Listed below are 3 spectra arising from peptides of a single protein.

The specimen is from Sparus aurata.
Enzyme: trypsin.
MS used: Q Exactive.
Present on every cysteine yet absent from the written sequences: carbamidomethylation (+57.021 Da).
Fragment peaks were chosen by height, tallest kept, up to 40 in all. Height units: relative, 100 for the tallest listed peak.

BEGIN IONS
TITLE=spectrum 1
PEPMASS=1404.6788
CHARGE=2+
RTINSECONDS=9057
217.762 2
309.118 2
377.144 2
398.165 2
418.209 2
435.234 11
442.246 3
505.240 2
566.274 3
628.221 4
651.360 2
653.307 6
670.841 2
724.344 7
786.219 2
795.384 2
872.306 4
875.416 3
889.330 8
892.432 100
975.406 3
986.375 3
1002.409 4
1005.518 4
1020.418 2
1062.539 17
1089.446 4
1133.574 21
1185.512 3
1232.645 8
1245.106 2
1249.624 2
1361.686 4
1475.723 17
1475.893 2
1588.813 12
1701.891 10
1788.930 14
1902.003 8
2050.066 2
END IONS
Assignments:
377.144: int(DNF)
398.165: b4-H2O
418.209: y3-NH3
435.234: y3
566.274: y4
628.221: b6-H2O
653.307: y5
724.344: y6
795.384: y7
889.330: b8-H2O
892.432: y8
1002.409: b9-H2O
1005.518: y9
1020.418: b9
1062.539: y10
1089.446: b10-H2O
1133.574: y11
1232.645: y12
1361.686: y13
1475.723: y14
1588.813: y15
1701.891: y16
1788.930: y17
1902.003: y18
Interpretation: ENTADDNFLSLLNEVAGIPAASMPYR [99%]

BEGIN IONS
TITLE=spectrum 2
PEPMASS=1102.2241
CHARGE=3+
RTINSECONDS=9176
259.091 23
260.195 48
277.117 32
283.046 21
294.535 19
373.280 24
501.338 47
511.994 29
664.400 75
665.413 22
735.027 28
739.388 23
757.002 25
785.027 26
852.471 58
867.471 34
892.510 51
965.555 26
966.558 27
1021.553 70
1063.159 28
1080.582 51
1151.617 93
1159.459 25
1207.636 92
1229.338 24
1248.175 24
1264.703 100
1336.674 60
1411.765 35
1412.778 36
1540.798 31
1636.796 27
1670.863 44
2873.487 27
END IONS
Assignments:
259.091: int(EE)
260.195: y2
277.117: int(FE)
373.280: y3
501.338: y4
664.400: y5
739.388: b7
852.471: b8
892.510: y7
965.555: b9
966.558: b9 isotope
1021.553: y8
1080.582: b10
1151.617: b11
1207.636: y9
1264.703: b12
1336.674: y10
1411.765: b13
1412.778: b13 isotope
1540.798: b14
Interpretation: NVAFHGILLDALFEEGNQEWEEVYQLLK [99%]

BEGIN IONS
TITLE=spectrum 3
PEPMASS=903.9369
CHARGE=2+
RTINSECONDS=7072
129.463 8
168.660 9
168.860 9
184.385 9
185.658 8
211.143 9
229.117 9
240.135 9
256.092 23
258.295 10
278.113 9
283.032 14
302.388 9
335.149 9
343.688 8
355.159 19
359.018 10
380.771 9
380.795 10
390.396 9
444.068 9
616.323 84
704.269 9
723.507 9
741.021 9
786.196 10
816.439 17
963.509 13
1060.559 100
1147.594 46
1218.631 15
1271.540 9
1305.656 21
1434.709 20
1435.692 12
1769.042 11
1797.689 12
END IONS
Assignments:
211.143: int(IP)
229.117: int(VE)
256.092: b3-H2O
335.149: y2
355.159: b4-H2O
616.323: y5
816.439: y7
963.509: y8
1060.559: y9
1147.594: y10
1218.631: y11
1305.656: y12
1434.709: y13
Interpretation: DASVESASPFSIPAICR [99%]

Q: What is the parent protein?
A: Fatty acid synthase (FASN, A0A671VFH0).